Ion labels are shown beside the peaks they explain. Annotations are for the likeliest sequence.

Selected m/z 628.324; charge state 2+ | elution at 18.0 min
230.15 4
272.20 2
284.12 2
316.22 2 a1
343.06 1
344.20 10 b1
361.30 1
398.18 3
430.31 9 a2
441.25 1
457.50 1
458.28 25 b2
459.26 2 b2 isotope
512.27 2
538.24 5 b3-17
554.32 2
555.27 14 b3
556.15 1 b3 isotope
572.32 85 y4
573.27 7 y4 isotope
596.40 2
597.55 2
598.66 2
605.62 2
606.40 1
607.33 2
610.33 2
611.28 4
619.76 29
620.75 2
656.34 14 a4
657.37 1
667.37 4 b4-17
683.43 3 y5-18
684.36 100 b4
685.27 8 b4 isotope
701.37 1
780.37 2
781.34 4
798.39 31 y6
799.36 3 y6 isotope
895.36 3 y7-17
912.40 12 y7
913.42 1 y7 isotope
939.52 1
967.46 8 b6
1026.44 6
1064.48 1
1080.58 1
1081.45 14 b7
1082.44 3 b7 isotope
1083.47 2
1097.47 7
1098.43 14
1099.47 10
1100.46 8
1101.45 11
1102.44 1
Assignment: [+229.1629]-NNPEPWNR
Assignment confidence: near certain
Alternative assignments: none in contention
Chemical formula: C52[13C]4H83N16[15N]O16; Calculated monoisotopic mass: 1254.6308 Da; Explained intensity: 72%; Organism: Mus musculus; Observed mass: 1254.633 Da

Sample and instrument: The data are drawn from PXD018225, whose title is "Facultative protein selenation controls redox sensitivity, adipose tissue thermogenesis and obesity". The sample derives from Mus musculus. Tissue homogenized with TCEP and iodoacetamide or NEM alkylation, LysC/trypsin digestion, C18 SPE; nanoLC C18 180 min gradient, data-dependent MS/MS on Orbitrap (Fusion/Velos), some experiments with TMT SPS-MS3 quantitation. Digestion enzyme: trypsin. Peptides were fragmented with CID and the spectra were recorded on LTQ Orbitrap Velos. Fragment m/z values are accurate only to about 0.5.